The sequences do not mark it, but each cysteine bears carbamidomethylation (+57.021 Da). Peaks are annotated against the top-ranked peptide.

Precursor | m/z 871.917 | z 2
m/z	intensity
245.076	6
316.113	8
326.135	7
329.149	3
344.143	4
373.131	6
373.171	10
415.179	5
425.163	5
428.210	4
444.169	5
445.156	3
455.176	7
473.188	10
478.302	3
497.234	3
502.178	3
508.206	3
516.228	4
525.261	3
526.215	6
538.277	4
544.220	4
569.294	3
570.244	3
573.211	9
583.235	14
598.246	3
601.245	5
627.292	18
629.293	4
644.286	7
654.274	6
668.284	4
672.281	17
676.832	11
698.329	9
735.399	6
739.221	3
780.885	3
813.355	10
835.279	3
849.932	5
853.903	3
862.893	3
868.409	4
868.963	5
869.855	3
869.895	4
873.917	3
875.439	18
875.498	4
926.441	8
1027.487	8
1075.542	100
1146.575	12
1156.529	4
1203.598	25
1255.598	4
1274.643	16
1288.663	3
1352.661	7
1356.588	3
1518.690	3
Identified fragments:
y6 627.292
y7 698.329
y8 813.355
y9 926.441
y10 1027.487
y11 1156.529
y12 1255.598
y13 1352.661
y13(2+) 676.832
b4-H2O 373.171
b6-H2O 569.294
Best candidate: TTTSPVETIDAPVM(ox)GAH 98%
Modifications: oxidation on M14 | Elemental formula: C73H119N19O28S | Calculated monoisotopic mass: 1741.8193 Da | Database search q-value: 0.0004 | Peptide ends: one end was not made by the enzyme

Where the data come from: Sample species: Arabidopsis thaliana. Conditions of this sample: extract: IgG bead affinity purification, in-gel tryptic digest. The protease used was trypsin. Note that the instrument was maXis.